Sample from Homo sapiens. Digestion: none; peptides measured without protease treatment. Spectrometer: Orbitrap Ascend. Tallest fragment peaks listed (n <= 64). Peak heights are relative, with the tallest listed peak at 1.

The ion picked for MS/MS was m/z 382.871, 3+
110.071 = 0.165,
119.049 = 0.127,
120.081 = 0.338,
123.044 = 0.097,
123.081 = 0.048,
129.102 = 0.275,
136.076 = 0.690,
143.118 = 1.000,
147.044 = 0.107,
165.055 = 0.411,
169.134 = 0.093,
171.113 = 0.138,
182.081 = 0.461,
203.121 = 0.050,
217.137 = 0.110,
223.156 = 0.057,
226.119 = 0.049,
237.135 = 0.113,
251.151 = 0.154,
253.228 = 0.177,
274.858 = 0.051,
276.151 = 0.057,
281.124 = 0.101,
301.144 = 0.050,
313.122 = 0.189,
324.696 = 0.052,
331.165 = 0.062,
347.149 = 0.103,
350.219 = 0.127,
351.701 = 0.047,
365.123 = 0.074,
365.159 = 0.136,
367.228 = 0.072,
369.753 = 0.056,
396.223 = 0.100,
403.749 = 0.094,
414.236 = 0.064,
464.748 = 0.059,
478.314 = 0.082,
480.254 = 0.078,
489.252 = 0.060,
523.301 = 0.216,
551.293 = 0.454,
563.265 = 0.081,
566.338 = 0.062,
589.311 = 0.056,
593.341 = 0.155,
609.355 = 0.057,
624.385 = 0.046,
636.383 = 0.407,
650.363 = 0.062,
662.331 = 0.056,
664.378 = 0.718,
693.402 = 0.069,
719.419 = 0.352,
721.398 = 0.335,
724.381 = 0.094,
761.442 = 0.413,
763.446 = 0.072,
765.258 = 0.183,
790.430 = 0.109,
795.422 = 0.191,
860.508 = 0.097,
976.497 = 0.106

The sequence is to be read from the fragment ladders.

In neutral form, the 3+ precursor at m/z 382.871 has a mass of 1145.591 Da.

For the y series, read from the C-terminus and start from water plus a proton (19.018):
y1 182.081: +163.063 = Y
y2 313.122: +131.041 = M
y4 563.265: +250.143 = a gap that fits H + L/I (order open)
y5 662.331: +99.066 = V
y6 790.430: +128.099 = K
y ion 976.497: +186.067 = a gap that fits W, or A + D, or E + G (order open)
Gap from the last y ion to MH+: 170.10 = a gap that fits A + V, or G + L/I (order open)

Here is the b series, read from the N-terminus and starting from a proton (1.007):
b2 171.113: +170.106 = a gap that fits A + V, or G + L/I (order open)
b ion 721.398: +550.285 = a gap, not read here
Step from the last b ion to MH+ less water: 407.19 = a gap, not read here

From b 721.398, y 563.265 and the neutral mass: 137.06 = H
From b 721.398, y 313.122 and the neutral mass: 113.09 = L/I

These steps get as far as [170.106][186.067]KVHLMY, leaving the gaps open. Each L may be isoleucine.

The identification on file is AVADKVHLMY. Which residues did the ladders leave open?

AV accounts for the 170.106 gap (calc. 170.106).
AD accounts for the 186.067 gap (calc. 186.064).
The peptide's calculated mass is 1145.590 Da.

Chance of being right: 99%
Peak identities: {"182.08": "y1", "313.12": "y2", "563.27": "y4", "662.33": "y5", "790.43": "y6", "976.50": "y8", "171.11": "b2", "721.40": "b7", "143.12": "a2", "693.40": "a7", "350.22": "VHL internal", "414.24": "VADK internal", "478.31": "KVHL internal", "480.25": "DKVH internal", "110.07": "Imm-H", "136.08": "Imm-Y"}